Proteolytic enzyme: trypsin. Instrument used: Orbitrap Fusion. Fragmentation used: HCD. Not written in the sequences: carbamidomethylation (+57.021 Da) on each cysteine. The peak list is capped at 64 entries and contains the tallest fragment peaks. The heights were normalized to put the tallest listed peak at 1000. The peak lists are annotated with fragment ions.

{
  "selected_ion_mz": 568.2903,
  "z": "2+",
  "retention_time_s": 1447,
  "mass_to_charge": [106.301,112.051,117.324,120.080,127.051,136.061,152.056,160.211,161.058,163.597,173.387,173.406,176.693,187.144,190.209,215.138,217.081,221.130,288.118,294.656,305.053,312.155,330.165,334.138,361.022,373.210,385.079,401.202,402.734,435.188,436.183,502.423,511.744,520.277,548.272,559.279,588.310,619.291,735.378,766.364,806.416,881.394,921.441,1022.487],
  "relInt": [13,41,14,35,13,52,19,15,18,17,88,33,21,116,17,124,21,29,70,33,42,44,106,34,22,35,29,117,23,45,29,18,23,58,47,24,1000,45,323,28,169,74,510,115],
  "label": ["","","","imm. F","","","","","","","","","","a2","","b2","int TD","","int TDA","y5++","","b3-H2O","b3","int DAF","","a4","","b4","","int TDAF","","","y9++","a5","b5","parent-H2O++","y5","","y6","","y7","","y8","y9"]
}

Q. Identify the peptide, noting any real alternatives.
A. LTDAFPSTQR
Assignment confidence: confident, 99%

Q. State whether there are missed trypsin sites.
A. Missed sites: 0.

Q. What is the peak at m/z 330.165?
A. At m/z 330.165: b3, corresponding to the first 3 residues (LTD), charge 1+.